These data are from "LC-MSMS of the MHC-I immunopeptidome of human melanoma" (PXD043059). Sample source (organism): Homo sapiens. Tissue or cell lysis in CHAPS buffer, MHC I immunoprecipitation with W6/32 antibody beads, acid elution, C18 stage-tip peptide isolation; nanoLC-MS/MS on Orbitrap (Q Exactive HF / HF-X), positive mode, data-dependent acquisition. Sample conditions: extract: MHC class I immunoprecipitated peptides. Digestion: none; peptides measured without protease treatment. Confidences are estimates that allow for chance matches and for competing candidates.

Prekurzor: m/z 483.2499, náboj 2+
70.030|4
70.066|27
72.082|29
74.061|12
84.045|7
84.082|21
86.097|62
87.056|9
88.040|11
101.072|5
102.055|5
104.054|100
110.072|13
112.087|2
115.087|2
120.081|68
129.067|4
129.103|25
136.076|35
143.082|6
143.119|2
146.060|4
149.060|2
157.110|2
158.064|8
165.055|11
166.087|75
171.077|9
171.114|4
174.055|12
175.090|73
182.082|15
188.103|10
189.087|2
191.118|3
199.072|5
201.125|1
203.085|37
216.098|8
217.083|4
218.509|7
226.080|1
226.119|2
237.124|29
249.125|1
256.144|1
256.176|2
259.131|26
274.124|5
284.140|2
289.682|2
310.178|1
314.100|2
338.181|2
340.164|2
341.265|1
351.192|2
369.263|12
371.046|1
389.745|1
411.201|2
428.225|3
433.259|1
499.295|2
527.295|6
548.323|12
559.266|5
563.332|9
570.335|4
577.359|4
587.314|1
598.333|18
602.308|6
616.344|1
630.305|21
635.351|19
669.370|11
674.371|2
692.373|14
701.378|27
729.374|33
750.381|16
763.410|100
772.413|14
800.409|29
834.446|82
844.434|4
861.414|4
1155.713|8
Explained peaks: 763.410 y7; 104.054 imm(M); 834.446 y8; 166.087 y1; 175.090 a2; 120.081 imm(F); 203.085 b2; 729.374 b7; 800.409 b8; 72.082 imm(V); 237.124 y2; 701.378 a7; 630.305 b6; 692.373 y6; 772.413 a8; 563.332 y5; 84.045 imm(E-H2O); 602.308 a6; 143.082 int. AA; 102.055 imm(E); 559.266 b5; 274.124 b3; 171.114 int. AV; 428.225 int. AAER; 115.087 int. AA-CO; 143.119 int. AV-CO; 112.087 imm(R-NH3); 338.181 y6-NH3^2+
Assignment: MAAERAVAF
Estimated confidence: 99%
PTMs: none | Calculated monoisotopic mass: 964.4800 Da | Precursor mass error: +5.4 ppm | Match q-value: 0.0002 | Species: Homo sapiens | Neutral mass: 964.485 Da